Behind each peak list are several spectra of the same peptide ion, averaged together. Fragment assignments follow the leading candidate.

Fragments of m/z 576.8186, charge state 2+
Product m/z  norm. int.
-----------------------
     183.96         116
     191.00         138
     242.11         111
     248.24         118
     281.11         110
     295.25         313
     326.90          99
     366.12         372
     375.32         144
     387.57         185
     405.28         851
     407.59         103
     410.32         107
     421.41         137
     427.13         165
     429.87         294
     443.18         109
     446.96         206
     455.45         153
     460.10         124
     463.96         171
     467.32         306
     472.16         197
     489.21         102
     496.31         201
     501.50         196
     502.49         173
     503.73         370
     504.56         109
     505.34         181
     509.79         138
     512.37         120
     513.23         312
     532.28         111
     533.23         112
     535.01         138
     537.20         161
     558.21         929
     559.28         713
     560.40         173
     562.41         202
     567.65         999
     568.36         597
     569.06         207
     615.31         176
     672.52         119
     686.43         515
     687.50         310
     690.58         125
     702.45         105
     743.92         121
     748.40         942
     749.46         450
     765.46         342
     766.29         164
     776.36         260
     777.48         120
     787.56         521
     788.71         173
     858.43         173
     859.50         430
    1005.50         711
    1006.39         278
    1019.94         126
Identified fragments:
242.11 → b2
295.25 → y2
366.12 → y3
405.28 → b3
467.32 → y4
567.65 → precursor-H2O^2
615.31 → b5
686.43 → b6
748.40 → y7
749.46 → y7 13C
787.56 → b7
788.71 → b7 13C
858.43 → b8
1005.50 → b9
1006.39 → b9 13C
Top hit: KIYPLATAFE, very high, 99%
Modifications: none
Chemical formula: C56H85N11O15
Calculated mass: 1151.6227 Da
Intensity explained: 40%
Backbone bonds with an ion: 7 of 9
Order not fixed by the main ion series: K1-I2, P4-L5

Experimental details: The material is from Plasmodium falciparum. The fragmentation method was CID. Fragment m/z values are accurate only to about 0.5.